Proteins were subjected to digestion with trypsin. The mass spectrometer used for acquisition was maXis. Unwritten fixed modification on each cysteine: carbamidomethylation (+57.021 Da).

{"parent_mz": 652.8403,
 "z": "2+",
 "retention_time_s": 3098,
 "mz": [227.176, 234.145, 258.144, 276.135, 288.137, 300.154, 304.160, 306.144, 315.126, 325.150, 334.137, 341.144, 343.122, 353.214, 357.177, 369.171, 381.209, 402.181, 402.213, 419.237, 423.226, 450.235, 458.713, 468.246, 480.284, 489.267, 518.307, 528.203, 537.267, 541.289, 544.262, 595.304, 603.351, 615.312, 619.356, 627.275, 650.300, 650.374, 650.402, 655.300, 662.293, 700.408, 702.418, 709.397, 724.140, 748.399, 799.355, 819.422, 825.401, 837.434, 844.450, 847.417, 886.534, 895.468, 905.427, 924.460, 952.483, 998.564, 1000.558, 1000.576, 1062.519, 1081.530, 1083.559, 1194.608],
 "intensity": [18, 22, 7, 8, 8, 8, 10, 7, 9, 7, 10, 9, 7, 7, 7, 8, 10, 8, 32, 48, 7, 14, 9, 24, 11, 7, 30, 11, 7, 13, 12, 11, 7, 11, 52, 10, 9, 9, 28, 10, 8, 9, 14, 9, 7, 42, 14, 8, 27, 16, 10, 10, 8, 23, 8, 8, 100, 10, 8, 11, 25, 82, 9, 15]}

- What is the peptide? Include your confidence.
  [-17.0265]-QIKDELDVFSK (prob. 99%)

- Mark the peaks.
  234.15: y2 | 381.21: y3 | 480.28: y4 | 595.30: y5 | 837.43: y7 | 353.21: b3 | 468.25: b4 | 825.40: b7 | 924.46: b8 | 819.42: y7-H2O | 450.24: b4-H2O

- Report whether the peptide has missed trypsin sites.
  1 skipped, after K3.

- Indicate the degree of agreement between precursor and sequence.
  Error in ppm: 0.0 (calculated m/z 652.8403).

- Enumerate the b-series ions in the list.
  b3, b4, b7 and b8.